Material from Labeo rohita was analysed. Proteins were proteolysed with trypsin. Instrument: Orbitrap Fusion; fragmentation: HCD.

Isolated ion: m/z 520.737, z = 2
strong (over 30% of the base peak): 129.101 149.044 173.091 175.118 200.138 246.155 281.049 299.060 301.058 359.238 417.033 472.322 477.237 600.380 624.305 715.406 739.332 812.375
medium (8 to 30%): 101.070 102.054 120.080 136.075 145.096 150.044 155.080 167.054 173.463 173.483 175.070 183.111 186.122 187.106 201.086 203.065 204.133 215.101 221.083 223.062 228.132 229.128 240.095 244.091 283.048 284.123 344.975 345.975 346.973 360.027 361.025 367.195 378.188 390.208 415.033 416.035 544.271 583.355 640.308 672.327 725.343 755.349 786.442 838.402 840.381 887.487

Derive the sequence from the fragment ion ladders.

The neutral mass of the precursor (m/z 520.737, 2+) is 1039.459 Da.

y series, C-terminal residue first, counted from water plus a proton (19.018):
y1 175.118: +156.100 = R
y2 246.155: +71.037 = A
y4 390.208: +144.053 = perhaps G + S (order unknown)
y5 477.237: +87.029 = S
y6 624.305: +147.068 = F
y7 739.332: +115.027 = D
y8 838.402: +99.070 = V
From the last y ion up to MH+: 202.06 = perhaps A + M, or D + S (order unknown)

Together the steps give {202.06}VDFS{144.053}AR, with each open stretch written as its mass.

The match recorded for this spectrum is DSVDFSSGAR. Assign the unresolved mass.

- DS: calculated 202.059, observed 202.06
- SG: calculated 144.053, observed 144.053
Calculated mass 1039.457 Da; observed 1039.459 Da.

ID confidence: near certain
Annotation:
y(7)	739.332
y(6)	624.305
y(5)	477.237
y(1)	175.118
y(2)	246.155
b(3)-H2O	284.123
y(8)	838.402
b(2)	203.065
a(2)	175.070
F immonium	120.080
y(4)	390.208
y(2)-NH3	229.128